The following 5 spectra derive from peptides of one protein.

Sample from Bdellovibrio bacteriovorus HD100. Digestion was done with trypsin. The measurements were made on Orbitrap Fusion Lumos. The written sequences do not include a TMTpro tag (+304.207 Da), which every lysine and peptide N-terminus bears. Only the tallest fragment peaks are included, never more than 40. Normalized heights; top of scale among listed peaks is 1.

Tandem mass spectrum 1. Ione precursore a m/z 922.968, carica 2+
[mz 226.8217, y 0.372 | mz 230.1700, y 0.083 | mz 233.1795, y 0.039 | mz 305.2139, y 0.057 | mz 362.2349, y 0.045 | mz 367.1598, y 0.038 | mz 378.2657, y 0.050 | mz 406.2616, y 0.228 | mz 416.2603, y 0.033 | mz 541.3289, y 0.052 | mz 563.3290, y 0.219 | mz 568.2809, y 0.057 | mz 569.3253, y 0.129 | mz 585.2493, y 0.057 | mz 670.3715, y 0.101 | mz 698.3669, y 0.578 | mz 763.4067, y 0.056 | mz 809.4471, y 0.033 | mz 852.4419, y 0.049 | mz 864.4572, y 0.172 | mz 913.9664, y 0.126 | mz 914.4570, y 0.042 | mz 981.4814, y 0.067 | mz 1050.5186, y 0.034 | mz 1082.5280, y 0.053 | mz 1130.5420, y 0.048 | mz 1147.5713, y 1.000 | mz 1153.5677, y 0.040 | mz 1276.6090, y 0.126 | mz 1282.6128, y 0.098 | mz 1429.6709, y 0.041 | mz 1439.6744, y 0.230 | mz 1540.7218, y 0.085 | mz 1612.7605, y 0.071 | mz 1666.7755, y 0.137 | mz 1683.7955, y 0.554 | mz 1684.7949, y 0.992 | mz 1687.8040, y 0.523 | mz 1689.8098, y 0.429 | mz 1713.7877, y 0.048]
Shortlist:
  TYEPGETAEFQLR (prob. 0.99)
Matched peaks:
y3: 416.26
y4: 563.33
y6: 763.41
y7: 864.46
y9: 1050.52
y10: 1147.57
y11: 1276.61
y12: 1439.67
b1: 406.26
b2: 569.33
b3: 698.37
b5: 852.44
b6: 981.48
b7: 1082.53
b8: 1153.57
b9: 1282.61
b10: 1429.67
y10-NH3: 1130.54
b11-NH3: 1540.72
a1: 378.27
a2: 541.33
a3: 670.37
precursor-H2O^2+: 913.97
precursor-NH3^2+: 914.46
int(PGETAE): 585.25
intact tag: 305.21

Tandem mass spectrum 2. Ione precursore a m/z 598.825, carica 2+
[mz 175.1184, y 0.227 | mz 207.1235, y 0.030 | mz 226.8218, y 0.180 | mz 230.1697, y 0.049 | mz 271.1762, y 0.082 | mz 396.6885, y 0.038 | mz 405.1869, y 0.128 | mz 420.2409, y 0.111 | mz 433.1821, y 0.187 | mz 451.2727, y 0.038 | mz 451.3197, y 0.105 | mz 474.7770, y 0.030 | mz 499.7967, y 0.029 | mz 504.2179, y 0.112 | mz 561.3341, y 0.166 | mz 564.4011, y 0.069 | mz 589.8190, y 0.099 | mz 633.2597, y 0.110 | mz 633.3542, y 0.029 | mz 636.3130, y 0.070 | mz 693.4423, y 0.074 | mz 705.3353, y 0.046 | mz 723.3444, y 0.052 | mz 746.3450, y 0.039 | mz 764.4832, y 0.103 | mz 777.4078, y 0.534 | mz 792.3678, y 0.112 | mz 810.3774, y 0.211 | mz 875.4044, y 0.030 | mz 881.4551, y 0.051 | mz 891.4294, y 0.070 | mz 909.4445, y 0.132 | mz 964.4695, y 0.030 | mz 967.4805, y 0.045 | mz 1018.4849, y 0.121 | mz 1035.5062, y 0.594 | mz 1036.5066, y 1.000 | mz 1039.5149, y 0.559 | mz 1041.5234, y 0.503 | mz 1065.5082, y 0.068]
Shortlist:
  DSESSVLR (prob. 0.99)
Matched peaks:
y1: 175.12
y5: 561.33
y7: 777.41
b1: 420.24
b3: 636.31
b4: 723.34
b5: 810.38
b6: 909.44
y2-NH3: 271.18
b4-H2O: 705.34
b5-H2O: 792.37
b6-H2O: 891.43
a6: 881.46
precursor-H2O^2+: 589.82

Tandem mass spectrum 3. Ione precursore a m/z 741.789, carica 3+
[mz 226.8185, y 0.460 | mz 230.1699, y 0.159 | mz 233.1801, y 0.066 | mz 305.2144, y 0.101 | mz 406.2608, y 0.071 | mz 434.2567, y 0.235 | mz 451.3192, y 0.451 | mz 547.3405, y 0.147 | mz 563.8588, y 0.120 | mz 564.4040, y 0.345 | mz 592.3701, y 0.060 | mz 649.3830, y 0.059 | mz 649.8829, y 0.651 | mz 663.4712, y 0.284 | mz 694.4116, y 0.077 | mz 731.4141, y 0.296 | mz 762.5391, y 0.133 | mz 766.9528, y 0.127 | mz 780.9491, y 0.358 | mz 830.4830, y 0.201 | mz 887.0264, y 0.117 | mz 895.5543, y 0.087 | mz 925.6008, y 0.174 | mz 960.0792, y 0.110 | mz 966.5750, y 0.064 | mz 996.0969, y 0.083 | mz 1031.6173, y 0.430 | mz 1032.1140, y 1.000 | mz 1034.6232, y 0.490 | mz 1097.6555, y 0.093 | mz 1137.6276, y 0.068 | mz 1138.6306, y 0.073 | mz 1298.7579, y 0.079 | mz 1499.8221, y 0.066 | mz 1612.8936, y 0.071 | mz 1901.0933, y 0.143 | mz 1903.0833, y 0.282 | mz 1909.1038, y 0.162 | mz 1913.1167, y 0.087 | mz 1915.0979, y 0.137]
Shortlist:
  ELFKGDYVVLK (prob. 0.99)
Matched peaks:
y1: 451.32
y2: 564.40
y3: 663.47
y4: 762.54
y5: 925.60
y7: 1097.66
y10^2+: 895.55
b1: 434.26
b2: 547.34
b3: 694.41
b4^2+: 563.86
b5^2+: 592.37
b6: 1298.76
b6^2+: 649.88
b7^2+: 731.41
b8^2+: 780.95
b9^2+: 830.48
b10^2+: 887.03
a1: 406.26
intact tag: 305.21

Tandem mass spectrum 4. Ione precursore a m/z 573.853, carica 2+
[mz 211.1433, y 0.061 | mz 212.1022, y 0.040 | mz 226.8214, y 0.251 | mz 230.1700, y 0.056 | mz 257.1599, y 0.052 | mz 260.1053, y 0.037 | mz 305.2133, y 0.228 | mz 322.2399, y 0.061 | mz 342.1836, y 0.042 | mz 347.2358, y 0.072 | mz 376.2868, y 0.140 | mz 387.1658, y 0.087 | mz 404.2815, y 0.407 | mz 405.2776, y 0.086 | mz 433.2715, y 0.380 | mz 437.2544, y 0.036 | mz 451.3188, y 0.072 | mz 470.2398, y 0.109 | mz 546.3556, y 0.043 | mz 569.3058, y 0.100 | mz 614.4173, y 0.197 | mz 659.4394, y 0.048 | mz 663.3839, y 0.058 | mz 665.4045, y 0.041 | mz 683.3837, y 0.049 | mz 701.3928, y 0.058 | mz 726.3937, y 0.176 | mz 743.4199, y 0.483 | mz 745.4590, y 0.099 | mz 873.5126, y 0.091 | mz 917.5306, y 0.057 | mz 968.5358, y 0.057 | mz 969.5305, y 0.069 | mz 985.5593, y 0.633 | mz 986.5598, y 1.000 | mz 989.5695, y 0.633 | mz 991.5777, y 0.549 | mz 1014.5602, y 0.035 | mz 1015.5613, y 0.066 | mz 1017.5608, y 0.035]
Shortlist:
  VPLMQVR (prob. 0.95)
Matched peaks:
y6: 743.42
b1: 404.28
b3: 614.42
b4: 745.46
b5: 873.51
y2-NH3: 257.16
y6-NH3: 726.39
a1: 376.29
int(PLM): 342.18
int(PLMQ): 470.24
int(PLMQV): 569.31
intact tag: 305.21

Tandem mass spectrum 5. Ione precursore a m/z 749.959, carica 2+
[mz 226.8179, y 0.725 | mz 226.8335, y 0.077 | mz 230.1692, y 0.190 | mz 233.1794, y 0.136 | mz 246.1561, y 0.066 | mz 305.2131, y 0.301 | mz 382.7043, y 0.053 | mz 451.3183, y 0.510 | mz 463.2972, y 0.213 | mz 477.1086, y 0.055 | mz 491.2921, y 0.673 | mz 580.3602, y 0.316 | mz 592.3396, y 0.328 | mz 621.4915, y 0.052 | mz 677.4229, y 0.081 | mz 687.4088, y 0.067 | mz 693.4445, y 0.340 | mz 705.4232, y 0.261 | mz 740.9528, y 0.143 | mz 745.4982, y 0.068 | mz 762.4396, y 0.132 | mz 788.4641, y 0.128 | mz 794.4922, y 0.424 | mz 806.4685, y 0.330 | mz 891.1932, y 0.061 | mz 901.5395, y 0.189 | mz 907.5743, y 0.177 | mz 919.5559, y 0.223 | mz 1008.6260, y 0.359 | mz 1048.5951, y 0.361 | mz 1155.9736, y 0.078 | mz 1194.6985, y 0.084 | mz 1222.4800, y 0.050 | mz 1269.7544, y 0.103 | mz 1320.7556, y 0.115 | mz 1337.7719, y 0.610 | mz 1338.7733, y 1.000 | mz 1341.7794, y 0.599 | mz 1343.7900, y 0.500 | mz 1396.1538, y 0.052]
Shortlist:
  WTLTLEK (prob. 0.99)
Matched peaks:
y1: 451.32
y2: 580.36
y3: 693.44
y4: 794.49
y5: 907.57
y6: 1008.63
b1: 491.29
b2: 592.34
b3: 705.42
b4: 806.47
b5: 919.56
b6: 1048.60
b3-H2O: 687.41
b4-H2O: 788.46
b5-H2O: 901.54
a1: 463.30
a3: 677.42
precursor-H2O^2+: 740.95
intact tag: 305.21

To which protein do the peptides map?
Putative lipoprotein (Bd0296, Q6MR05).